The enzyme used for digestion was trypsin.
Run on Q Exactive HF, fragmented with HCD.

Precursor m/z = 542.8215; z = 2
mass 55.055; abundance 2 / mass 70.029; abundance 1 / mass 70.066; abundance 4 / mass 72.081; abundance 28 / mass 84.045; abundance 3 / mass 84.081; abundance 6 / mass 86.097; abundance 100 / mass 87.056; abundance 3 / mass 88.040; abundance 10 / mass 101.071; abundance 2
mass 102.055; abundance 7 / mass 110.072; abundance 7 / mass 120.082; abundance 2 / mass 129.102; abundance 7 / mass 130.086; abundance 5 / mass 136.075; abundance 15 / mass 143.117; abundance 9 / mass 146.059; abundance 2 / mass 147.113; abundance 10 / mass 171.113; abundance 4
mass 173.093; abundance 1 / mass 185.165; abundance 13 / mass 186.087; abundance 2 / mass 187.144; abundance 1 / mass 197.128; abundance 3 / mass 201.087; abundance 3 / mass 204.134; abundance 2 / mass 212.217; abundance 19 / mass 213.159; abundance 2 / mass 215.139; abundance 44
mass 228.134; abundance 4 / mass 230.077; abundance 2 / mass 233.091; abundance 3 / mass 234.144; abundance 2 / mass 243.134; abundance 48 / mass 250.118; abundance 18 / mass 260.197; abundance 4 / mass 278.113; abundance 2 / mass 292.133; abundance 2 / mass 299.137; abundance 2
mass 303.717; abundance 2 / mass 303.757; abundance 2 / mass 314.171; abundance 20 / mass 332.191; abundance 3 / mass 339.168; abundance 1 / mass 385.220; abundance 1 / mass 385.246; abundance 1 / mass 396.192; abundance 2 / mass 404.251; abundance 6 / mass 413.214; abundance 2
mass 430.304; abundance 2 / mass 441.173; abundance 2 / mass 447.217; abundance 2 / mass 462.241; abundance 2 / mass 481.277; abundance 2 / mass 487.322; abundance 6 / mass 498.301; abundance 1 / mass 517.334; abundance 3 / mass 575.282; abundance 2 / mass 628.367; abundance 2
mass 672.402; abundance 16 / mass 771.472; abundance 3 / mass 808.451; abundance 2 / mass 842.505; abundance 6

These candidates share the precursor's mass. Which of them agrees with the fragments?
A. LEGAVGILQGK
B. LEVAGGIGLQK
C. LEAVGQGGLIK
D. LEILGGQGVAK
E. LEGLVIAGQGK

Answer: C
The matched b and y ions number 5 for A, 4 for B, 9 for C, 3 for D and 6 for E.

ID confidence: 99%
Matched peaks: 72.081 [imm V], 84.045 [imm E-H2O], 84.081 [imm K-NH3], 86.097 [imm L/I], 101.071 [imm Q], 102.055 [imm E], 129.102 [y1-H2O], 130.086 [y1-NH3], 143.117 [int(AV-CO)], 147.113 [y1], 171.113 [int(AV)], 173.093 [int(EA-CO)], 186.087 [int(GQ)], 201.087 [int(EA)], 215.139 [a2], 228.134 [int(AVG)], 243.134 [b2], 260.197 [y2], 314.171 [b3], 430.304 [y4], 487.322 [y5], 672.402 [y7], 771.472 [y8], 842.505 [y9]
Probably co-isolated: NYYQIGLSK, 2+, precursor 543.28. Ions: 234.144 [y2], 278.113 [b2], 404.251 [y4], 441.173 [b3], 517.334 [y5], 808.451 [y7]